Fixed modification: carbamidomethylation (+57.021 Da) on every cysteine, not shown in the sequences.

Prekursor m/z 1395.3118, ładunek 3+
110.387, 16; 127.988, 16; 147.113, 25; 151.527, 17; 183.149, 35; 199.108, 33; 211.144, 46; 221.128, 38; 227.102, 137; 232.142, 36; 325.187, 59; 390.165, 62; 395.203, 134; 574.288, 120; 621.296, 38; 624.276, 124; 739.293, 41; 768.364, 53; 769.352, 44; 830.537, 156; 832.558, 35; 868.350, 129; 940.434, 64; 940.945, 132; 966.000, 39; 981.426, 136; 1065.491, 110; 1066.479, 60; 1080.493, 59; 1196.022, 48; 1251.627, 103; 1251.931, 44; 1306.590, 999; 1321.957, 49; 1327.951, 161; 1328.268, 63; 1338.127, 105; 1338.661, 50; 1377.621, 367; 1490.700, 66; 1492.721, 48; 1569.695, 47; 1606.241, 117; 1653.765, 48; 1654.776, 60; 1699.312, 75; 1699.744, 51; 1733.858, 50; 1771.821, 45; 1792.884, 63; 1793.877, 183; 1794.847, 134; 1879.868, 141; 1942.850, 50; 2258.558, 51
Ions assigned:
y11: 1306.59
y12: 1377.62
y16: 1879.87
PE internal: 227.10
y8: 981.43
y3: 395.20
y7: 868.35
y5: 624.28
PEYLA internal: 574.29
y13: 1490.70
y16++: 940.43
PEY internal: 390.17
y14 isotope: 1654.78
y9: 1080.49
y14: 1653.77
b32-H2O++: 1771.82
y6: 739.29
y2: 232.14
TP internal: 199.11
Putative peptide: DFGLCKEGITDAATMKTFCGTPEYLAPEVLEDNDYGR
Reliability: 90%
Mods: only the fixed ones | Formula: C181H275N45O63S3 | Error: +6.6 ppm | Bonds covered: 12 of 36 | From protein: RAC-gamma serine/threonine-protein kinase (AKT3, Q9Y243) | Residues: 289-325 | Species: Homo sapiens | Measured neutral mass: 4182.914 Da | Order not shown by the fragments: D1-T21, P22-E23, P27-E28, N33-D34, G36-R37

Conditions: Species: Homo sapiens. Fragment ions were generated by HCD.